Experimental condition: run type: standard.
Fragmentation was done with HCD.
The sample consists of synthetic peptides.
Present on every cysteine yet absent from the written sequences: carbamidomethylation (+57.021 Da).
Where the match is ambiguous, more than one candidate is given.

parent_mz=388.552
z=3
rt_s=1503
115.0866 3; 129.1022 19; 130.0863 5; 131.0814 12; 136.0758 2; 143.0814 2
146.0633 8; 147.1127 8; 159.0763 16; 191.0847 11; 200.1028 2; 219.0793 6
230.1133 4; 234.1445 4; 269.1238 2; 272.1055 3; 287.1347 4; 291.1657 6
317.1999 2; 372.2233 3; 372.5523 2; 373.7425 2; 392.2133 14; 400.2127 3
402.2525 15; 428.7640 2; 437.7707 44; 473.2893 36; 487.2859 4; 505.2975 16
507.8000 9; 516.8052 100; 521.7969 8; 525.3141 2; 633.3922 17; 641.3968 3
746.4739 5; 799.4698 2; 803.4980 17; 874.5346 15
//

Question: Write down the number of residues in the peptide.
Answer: It has 12 residues.

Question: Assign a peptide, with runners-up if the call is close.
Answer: MSAAGLKITGSK 0.99

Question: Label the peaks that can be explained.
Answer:
ion	m/z
y11++	516.8052
y9++	437.7707
y10++	473.2893
y1-H2O	129.1022
y8	803.4980
y6	633.3922
y5	505.2975
internal-SA	159.0763
y8++	402.2525
y9	874.5346
y4	392.2133
internal-SA-CO	131.0814
a2	191.0847
y11-H2O++	507.8000
y1	147.1127
b2	219.0793
y3	291.1657
y1-NH3	130.0863
y7	746.4739
internal-SAAG	287.1347
internal-SAA	230.1133
y2	234.1445
y5-H2O	487.2859
b3-H2O	272.1055
internal-AA-CO	115.0866
y6++	317.1999
internal-AA	143.0814
y7++	373.7425
internal-AAG	200.1028
y9-H2O++	428.7640